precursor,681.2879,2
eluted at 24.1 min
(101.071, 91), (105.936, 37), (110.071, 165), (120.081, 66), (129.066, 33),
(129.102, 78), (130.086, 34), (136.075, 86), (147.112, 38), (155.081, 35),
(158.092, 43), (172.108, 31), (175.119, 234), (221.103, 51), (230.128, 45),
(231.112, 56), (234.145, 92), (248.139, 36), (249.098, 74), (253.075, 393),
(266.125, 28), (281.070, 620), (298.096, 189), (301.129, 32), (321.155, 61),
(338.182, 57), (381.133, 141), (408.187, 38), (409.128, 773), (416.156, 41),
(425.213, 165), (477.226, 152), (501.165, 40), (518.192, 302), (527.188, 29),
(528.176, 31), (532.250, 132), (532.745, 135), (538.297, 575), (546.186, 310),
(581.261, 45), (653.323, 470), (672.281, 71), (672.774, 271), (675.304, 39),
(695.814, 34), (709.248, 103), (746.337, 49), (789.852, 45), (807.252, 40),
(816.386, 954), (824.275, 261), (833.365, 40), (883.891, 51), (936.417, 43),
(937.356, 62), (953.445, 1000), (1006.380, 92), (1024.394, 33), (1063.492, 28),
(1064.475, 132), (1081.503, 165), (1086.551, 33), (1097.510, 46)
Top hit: C[Pyro-carbamidomethyl]HQHYDLSYR (likely, 75%)
Fragment ions:
(101.071, 91) (immonium Q), (105.936, 37) (unknown), (110.071, 165) (immonium H), (120.081, 66) (unknown), (129.066, 33) (unknown),
(129.102, 78) (unknown), (130.086, 34) (unknown), (136.075, 86) (immonium Y), (147.112, 38) (unknown), (155.081, 35) (unknown),
(158.092, 43) (y1-NH3), (172.108, 31) (unknown), (175.119, 234) (y1), (221.103, 51) (unknown), (230.128, 45) (unknown),
(231.112, 56) (unknown), (234.145, 92) (unknown), (248.139, 36) (unknown), (249.098, 74) (unknown), (253.075, 393) (a2),
(266.125, 28) (int HQ), (281.070, 620) (b2), (298.096, 189) (unknown), (301.129, 32) (int HY), (321.155, 61) (y2-NH3),
(338.182, 57) (y2), (381.133, 141) (a3), (408.187, 38) (y3-NH3), (409.128, 773) (b3), (416.156, 41) (int HYD),
(425.213, 165) (y3), (477.226, 152) (y7++), (501.165, 40) (unknown), (518.192, 302) (a4), (527.188, 29) (unknown),
(528.176, 31) (b4-H2O), (532.250, 132) (y8-H2O++), (532.745, 135) (y8-NH3++), (538.297, 575) (y4), (546.186, 310) (b4),
(581.261, 45) (unknown), (653.323, 470) (y5), (672.281, 71) (prec-H2O++), (672.774, 271) (prec-NH3++), (675.304, 39) (unknown),
(695.814, 34) (unknown), (709.248, 103) (b5), (746.337, 49) (unknown), (789.852, 45) (unknown), (807.252, 40) (b6-NH3),
(816.386, 954) (y6), (824.275, 261) (b6), (833.365, 40) (unknown), (883.891, 51) (unknown), (936.417, 43) (y7-NH3),
(937.356, 62) (b7), (953.445, 1000) (y7), (1006.380, 92) (b8-H2O), (1024.394, 33) (b8), (1063.492, 28) (y8-H2O),
(1064.475, 132) (y8-NH3), (1081.503, 165) (y8), (1086.551, 33) (unknown), (1097.510, 46) (unknown)

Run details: This sample is of Homo sapiens origin. The sample: material: right atrium biopsy; clinical group: mitral valve regurgitation; fraction: 2. Cleaved with trypsin. Run on Q Exactive, fragmented with HCD.